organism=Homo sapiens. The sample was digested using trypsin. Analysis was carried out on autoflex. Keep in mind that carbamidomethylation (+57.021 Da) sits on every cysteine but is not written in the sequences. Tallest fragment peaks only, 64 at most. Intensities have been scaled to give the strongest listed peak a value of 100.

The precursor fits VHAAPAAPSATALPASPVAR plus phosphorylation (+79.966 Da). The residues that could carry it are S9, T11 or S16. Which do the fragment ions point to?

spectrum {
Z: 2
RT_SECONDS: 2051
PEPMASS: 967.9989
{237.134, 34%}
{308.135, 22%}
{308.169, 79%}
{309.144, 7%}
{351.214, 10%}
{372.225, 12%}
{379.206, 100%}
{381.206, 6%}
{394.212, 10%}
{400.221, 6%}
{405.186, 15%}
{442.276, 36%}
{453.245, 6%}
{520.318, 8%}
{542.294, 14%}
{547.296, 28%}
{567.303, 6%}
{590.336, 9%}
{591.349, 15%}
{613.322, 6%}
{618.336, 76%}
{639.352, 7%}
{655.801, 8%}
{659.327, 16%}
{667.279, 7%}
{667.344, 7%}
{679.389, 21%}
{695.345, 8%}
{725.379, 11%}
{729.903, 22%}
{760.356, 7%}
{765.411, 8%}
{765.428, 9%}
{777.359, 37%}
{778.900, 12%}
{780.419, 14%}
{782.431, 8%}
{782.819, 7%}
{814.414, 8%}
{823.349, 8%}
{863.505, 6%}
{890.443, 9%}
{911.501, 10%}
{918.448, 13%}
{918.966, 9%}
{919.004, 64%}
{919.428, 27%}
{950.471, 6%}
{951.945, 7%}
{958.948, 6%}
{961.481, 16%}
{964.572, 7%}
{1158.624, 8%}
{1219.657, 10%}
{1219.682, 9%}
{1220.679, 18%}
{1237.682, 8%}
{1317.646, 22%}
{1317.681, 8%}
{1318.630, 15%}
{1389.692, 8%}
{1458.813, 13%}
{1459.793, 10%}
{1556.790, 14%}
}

site: S16 | peptide: VHAAPAAPSATALPAS[Phospho]PVAR. S16 fits y7+ at 777.359, y8+ at 890.443 and y9+ at 961.481; the alternative, T11, fails to. ion(s): y7+ at 777.359, y8+ at 890.443 and y9+ at 961.481 | fits: S16 | does not fit: S9.

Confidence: 99%
Interpreted peaks: b2+ 237.13; b3+ 308.17; a4+ 351.21; b4+ 379.21; y4+ 442.28; b6+ 547.30; a7+ 590.34; b7+ 618.34; y13++ 659.33; y7-H3PO4+ 679.39; y16-H3PO4++ 729.90; y17-H3PO4++ 765.43; y7+ 777.36; y16++ 778.90; y17++ 814.41; y9-H3PO4+ 863.51; y8+ 890.44; y19++ 918.45; prec-H3PO4++ 919.00; y9+ 961.48; b13+ 1158.62; y13-H3PO4+ 1219.68; b14-H2O+ 1237.68; y13+ 1317.65; y16-H3PO4+ 1458.81; y16+ 1556.79